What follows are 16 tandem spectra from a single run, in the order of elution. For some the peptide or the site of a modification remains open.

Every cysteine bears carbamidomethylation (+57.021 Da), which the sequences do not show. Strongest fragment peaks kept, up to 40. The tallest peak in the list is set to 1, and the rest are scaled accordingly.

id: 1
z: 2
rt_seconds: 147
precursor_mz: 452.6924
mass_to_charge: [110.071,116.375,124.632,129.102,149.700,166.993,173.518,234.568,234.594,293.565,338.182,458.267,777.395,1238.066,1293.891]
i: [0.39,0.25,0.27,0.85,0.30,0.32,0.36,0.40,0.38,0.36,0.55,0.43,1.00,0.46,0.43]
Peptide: KHCDCGK [0.55] / another sequence or form [0.45]
What each peak is: 110.071 -> imm H, 129.102 -> y1-H2O

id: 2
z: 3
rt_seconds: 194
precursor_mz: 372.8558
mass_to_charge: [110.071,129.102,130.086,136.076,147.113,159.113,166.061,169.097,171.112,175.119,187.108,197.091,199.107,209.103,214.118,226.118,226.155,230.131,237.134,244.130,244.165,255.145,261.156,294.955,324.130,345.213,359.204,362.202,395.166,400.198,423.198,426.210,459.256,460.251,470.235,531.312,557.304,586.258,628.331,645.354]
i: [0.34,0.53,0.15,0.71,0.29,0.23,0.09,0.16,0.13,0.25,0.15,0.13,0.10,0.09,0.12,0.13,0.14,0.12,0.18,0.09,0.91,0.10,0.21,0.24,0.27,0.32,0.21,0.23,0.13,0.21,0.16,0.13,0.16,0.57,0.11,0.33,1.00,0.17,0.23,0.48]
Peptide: unassigned

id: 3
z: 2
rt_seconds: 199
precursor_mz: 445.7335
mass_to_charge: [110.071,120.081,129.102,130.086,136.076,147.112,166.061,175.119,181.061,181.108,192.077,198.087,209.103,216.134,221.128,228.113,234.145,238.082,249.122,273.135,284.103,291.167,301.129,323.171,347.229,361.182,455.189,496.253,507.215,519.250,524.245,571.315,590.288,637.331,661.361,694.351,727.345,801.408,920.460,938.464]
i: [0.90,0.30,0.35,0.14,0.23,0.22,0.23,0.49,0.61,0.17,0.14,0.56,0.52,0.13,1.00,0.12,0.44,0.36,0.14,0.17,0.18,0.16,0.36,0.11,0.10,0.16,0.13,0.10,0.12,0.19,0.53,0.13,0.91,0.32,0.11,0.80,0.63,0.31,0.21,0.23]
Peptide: NPSSTLGSK [0.70] / another sequence or form [0.30]
What each peak is: 129.102 -> y1-H2O, 130.086 -> y1-NH3, 147.112 -> y1, 216.134 -> y2-H2O, 234.145 -> y2, 291.167 -> y3, 661.361 -> y7-H2O

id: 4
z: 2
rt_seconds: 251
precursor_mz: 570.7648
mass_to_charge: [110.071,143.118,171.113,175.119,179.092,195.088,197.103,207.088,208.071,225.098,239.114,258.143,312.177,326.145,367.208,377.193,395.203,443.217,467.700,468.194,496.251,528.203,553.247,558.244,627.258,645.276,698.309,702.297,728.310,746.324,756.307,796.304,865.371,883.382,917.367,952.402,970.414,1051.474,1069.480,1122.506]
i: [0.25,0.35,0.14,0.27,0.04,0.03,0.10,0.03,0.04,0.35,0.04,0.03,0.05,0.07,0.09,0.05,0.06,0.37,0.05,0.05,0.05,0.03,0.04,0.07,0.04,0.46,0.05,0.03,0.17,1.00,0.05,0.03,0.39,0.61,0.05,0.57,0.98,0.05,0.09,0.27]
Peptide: HSLTGHSDMR [0.50] / another sequence or form [0.50]
What each peak is: 110.071 -> imm H, 175.119 -> y1, 197.103 -> a2, 207.088 -> b2-H2O, 225.098 -> b2, 496.251 -> b5, 645.276 -> y5, 702.297 -> y6

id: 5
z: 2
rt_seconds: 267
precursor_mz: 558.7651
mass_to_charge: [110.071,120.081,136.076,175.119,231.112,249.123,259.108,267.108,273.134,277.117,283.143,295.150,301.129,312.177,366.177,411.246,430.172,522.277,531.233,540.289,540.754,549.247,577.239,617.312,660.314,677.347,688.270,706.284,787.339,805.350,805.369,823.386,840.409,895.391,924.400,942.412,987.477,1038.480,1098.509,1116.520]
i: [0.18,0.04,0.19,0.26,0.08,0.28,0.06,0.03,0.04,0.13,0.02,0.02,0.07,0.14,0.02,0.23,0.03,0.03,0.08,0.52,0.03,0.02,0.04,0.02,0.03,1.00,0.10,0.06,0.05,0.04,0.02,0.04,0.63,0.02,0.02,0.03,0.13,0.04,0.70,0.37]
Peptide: none found

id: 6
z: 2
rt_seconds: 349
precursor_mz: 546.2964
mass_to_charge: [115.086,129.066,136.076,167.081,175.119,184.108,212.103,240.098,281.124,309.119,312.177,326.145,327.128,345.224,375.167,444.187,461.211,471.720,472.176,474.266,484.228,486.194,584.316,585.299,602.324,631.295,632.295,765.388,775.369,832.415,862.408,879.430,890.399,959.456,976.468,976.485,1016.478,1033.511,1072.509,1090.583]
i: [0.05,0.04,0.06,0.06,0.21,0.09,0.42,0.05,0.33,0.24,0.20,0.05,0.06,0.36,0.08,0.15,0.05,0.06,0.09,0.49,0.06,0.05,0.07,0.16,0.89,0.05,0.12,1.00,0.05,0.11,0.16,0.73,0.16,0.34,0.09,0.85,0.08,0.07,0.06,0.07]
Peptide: not identified

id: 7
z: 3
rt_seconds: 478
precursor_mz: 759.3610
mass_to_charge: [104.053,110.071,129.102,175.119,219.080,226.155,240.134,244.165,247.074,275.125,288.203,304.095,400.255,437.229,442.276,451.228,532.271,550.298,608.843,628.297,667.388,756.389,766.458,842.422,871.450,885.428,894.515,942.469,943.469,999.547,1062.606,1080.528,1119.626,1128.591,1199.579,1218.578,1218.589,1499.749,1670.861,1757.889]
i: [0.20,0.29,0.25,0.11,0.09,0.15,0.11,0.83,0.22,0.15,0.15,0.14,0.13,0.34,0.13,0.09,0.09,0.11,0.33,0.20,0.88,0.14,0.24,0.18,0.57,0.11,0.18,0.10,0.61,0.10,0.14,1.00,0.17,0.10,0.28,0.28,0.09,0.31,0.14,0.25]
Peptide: MDGSQSGISADVEKPSATDGVPK [0.90]
Share of listed intensity explained: 39%
What each peak is: 104.053 -> imm M, 129.102 -> y1-H2O, 219.080 -> a2, 226.155 -> y2-H2O, 244.165 -> y2, 247.074 -> b2, 304.095 -> b3, 400.255 -> y4, 756.389 -> y8-H2O, 871.450 -> y9, 943.469 -> y19 2+, 999.547 -> y10, 1128.591 -> y11, 1670.861 -> y17, 1757.889 -> y18

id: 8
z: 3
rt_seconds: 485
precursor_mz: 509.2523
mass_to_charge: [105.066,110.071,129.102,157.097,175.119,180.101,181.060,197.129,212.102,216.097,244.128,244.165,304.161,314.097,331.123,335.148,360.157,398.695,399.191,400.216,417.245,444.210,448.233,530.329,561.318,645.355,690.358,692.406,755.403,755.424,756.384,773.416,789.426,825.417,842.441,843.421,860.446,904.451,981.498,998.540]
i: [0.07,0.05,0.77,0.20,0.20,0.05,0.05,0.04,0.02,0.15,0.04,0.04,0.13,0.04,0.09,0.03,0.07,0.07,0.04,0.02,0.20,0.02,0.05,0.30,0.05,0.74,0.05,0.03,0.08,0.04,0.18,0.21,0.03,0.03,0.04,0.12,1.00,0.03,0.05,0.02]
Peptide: QLNEHDVEIICR [0.90]
Share of listed intensity explained: 10%
What each peak is: 110.071 -> imm H, 175.119 -> y1, 335.148 -> y2, 360.157 -> b6-H2O 2+, 448.233 -> y3, 561.318 -> y4, 690.358 -> y5, 789.426 -> y6, 904.451 -> y7

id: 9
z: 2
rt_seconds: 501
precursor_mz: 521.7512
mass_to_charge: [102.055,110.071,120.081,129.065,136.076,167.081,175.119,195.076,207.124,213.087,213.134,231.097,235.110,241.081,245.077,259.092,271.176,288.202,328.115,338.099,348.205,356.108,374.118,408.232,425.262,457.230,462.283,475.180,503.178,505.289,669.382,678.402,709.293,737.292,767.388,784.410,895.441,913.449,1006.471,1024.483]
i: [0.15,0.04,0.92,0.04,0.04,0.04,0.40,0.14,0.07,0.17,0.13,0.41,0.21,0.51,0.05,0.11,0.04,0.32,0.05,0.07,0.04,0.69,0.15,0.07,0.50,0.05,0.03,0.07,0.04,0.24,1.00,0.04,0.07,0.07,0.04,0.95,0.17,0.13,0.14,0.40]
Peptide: unassigned

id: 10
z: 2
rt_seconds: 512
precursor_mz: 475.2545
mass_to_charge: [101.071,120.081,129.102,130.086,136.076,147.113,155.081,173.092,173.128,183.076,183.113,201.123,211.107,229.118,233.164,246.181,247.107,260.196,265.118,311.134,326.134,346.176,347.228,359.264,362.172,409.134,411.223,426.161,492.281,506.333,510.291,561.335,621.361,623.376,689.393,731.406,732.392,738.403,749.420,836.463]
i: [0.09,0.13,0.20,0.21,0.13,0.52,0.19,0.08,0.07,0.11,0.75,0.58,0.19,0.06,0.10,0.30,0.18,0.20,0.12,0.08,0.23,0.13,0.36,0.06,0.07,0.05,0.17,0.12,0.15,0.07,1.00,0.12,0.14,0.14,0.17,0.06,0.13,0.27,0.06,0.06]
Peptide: no reliable match

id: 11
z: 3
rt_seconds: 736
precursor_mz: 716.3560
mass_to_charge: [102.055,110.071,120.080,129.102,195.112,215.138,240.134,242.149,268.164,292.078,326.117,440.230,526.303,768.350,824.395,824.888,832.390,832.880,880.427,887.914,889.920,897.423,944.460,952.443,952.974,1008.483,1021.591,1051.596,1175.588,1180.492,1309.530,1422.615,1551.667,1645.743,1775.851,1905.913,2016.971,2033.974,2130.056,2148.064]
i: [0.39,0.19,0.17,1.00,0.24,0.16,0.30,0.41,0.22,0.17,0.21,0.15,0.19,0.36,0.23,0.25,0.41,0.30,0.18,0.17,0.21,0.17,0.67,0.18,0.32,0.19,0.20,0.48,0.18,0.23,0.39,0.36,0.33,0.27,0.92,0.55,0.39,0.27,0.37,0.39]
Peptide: not identified

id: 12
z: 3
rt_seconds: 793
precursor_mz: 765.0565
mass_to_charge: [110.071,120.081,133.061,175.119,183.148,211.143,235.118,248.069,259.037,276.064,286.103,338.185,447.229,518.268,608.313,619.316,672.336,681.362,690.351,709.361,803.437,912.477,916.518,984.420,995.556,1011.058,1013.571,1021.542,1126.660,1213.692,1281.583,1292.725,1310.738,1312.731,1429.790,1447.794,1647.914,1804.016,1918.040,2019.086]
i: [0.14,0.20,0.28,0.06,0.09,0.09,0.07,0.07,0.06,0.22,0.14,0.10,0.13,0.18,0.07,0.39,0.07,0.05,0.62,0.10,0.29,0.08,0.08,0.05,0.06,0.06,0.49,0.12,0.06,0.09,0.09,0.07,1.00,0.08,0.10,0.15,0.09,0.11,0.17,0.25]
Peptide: unknown

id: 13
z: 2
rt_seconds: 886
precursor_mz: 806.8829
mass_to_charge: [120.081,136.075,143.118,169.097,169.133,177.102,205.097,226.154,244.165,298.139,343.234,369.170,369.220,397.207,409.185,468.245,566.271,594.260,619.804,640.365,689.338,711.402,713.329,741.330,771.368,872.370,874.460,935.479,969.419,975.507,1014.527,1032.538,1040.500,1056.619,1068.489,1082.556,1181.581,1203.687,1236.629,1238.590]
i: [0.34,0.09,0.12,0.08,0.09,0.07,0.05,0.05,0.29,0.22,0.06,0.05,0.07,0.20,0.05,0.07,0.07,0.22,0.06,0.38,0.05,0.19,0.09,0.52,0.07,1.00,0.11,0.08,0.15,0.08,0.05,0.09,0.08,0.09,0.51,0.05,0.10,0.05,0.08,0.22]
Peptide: TNEWFFVAPMNTR [0.50] / another sequence or form [0.50]
What each peak is: 120.081 -> imm F, 468.245 -> y8 2+, 689.338 -> y6, 771.368 -> y7-NH3, 935.479 -> y8, 1082.556 -> y9

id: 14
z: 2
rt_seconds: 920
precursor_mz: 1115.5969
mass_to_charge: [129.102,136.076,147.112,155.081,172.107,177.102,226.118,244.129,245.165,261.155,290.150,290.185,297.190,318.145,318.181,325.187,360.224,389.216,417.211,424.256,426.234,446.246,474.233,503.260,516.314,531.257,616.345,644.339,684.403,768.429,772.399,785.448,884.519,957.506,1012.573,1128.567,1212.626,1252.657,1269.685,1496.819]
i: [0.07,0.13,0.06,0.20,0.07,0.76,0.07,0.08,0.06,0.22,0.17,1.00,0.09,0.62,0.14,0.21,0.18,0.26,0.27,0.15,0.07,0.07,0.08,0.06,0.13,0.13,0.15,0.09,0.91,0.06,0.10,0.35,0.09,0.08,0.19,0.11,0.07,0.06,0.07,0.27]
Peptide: unidentified

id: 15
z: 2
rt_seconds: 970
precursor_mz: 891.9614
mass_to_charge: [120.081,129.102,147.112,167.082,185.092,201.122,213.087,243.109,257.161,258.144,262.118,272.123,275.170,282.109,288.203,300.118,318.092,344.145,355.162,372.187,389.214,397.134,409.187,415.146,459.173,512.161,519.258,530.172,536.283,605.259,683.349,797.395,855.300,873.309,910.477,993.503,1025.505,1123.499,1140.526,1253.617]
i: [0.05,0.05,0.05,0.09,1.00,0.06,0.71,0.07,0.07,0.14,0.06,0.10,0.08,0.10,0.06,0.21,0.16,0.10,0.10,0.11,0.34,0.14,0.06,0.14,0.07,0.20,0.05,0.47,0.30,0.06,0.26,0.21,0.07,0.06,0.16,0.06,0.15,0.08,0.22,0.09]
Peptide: no confident match

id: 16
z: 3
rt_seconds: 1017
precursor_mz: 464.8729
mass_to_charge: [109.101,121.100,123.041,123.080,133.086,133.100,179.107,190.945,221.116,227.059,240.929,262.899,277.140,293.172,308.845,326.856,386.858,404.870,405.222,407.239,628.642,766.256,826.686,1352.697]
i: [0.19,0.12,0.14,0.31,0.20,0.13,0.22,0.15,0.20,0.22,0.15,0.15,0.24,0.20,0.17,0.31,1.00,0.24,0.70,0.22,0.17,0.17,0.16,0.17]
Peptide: unknown

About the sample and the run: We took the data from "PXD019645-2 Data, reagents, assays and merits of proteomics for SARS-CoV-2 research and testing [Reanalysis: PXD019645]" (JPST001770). Proteins were proteolysed with trypsin. The instrument in this experiment was Orbitrap Fusion Lumos.